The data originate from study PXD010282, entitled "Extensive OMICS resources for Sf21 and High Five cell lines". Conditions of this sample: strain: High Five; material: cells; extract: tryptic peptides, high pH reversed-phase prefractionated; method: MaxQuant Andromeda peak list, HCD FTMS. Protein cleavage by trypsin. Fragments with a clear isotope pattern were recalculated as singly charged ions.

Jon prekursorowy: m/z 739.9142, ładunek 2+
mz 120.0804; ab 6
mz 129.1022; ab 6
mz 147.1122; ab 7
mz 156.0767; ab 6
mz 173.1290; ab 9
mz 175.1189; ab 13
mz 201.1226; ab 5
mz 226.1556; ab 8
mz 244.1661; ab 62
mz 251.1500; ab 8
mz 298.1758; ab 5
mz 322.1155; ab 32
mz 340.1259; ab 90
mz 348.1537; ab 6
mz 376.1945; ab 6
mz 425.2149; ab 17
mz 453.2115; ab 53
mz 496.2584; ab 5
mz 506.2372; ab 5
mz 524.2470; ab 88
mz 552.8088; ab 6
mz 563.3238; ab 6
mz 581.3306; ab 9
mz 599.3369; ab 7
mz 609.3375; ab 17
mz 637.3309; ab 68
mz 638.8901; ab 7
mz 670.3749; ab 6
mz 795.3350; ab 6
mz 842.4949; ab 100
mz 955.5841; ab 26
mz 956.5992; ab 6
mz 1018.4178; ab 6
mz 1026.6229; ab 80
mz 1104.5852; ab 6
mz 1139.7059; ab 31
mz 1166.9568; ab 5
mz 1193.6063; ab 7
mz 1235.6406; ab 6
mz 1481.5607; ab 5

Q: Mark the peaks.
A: y1-H2O (129.1022), y1 (147.1122), int(LS-CO) (173.1290), int(LS) (201.1226), y2-H2O (226.1556), y2 (244.1661), int(HL) (251.1500), int(PLS) (298.1758), b3-H2O (322.1155), b3 (340.1259), a4 (425.2149), b4 (453.2115), b5-H2O (506.2372), b5 (524.2470), int(PLSTSL) (599.3369), a6 (609.3375), b6 (637.3309), y12^2+ (638.8901), y8 (842.4949), y9 (955.5841), y10 (1026.6229), y11 (1139.7059)

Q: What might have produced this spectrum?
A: SDHLALPLSTSLPK
Match confidence: firm

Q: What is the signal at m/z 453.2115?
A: For m/z 453.2115, the assignment is b4: the first 4 residues (SDHL), charge 1+.

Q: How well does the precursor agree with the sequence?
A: m/z (calc) = 739.9143; error = -0.1 ppm.

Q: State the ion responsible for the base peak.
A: mz=842.4949; ion=y8; description=the last 8 residues (PLSTSLPK), charge 1+

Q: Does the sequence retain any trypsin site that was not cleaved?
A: Zero.